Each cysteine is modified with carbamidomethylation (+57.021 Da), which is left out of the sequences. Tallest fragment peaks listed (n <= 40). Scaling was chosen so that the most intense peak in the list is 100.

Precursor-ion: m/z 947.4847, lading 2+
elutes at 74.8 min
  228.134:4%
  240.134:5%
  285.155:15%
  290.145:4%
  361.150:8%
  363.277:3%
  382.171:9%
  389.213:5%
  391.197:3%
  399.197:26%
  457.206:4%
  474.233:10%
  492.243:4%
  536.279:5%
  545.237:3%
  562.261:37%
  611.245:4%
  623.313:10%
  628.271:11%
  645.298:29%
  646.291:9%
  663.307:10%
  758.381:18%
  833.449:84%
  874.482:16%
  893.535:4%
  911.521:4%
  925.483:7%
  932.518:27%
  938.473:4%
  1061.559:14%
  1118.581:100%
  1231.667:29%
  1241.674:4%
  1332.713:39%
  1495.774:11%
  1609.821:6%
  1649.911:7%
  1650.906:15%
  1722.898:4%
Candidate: [Carbamyl]-QLNYTIGEVPISFVDR - 0.99
Mods: carbamylation on the N-terminus; Theoretical neutral mass: 1892.9632 Da; Cleavages seen: 13 of 15; Protein match: Dolichol-phosphate mannosyltransferase subunit 1 (DPM1, O60762); Location: 219-234; Observed mass: 1892.955 Da
Identified fragments: 290.145 [y2]; 389.213 [y3]; 536.279 [y4]; 623.313 [y5]; 833.449 [y7]; 932.518 [y8]; 1061.559 [y9]; 1118.581 [y10]; 1231.667 [y11]; 1332.713 [y12]; 1495.774 [y13]; 1609.821 [y14]; 1722.898 [y15]; 285.155 [b2]; 399.197 [b3]; 562.261 [b4]; 663.307 [b5]; 382.171 [b3-NH3]; 545.237 [b4-NH3]; 645.298 [b5-H2O]; 758.381 [b6-H2O]; 938.473 [prec-H2O 2+]; 228.134 [internal LN]; 391.197 [internal LNY]; 492.243 [internal LNYT]

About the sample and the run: The sample is from Homo sapiens. Recorded for this sample: strain: BT-474; material: cultured breast cancer cells; extract: full proteome, hydrophilic strong anion exchange fractionation; fraction: 12. Digestion enzyme: trypsin. The fragmentation method was HCD.